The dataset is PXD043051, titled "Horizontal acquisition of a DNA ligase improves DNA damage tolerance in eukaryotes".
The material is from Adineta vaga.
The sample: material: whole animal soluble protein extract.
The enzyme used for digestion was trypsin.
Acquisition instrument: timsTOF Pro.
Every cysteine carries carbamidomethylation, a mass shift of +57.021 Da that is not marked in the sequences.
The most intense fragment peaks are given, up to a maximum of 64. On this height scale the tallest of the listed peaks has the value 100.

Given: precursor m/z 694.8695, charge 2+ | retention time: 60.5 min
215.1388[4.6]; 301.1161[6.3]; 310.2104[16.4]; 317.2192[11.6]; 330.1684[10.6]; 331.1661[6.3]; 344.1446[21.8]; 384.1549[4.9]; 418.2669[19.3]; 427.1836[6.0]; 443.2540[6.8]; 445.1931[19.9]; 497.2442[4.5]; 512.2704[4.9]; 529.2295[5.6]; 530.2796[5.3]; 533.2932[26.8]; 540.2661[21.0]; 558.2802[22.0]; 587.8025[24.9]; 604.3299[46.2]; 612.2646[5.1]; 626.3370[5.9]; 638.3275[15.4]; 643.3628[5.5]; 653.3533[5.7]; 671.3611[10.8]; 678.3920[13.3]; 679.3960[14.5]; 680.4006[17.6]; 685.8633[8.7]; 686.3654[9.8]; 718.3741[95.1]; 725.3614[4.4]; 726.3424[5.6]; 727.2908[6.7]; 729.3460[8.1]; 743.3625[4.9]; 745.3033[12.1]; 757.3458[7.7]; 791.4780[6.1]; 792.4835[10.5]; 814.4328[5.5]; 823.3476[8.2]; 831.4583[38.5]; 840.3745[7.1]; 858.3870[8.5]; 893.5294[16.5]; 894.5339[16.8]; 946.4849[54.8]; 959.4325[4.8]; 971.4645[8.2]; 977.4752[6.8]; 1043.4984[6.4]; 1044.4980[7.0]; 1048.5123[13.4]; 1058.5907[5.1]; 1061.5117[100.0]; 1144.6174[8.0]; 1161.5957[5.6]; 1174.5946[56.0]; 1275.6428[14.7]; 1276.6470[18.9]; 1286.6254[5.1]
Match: ITLDDLNADTIGK
Probability: 0.99
Molecular formula: C59H101N15O23
Calculated monoisotopic mass: 1387.7195 Da
Precursor error: +3.6 ppm
Cleavages seen: 10 of 12
Protein match: serine--tRNA ligase (EDS130_LOCUS10257, A0A814GAL6)
Neutral mass: 1387.724 Da
Order not shown by the fragments: I11-K13
Assignments: 215.1388 b2+, 301.1161 int NAD, 310.2104 b3-H2O+, 317.2192 y3+, 330.1684 int TLD, 344.1446 int LDD, 418.2669 y4+, 443.2540 b4+, 445.1931 int TLDD, 530.2796 a5+, 533.2932 y5+, 540.2661 b5-H2O+, 558.2802 b5+, 587.8025 y11++, 604.3299 y6+, 638.3275 y12++, 643.3628 a6+, 653.3533 b6-H2O+, 671.3611 b6+, 685.8633 precursor-H2O++, 686.3654 precursor-H2O++ isotope, 718.3741 y7+, 814.4328 y8-NH3+, 831.4583 y8+, 946.4849 y9+, 971.4645 b9+, 1043.4984 y10-H2O+, 1044.4980 y10-H2O+ isotope, 1061.5117 y10+, 1174.5946 y11+, 1275.6428 y12+, 1276.6470 y12+ isotope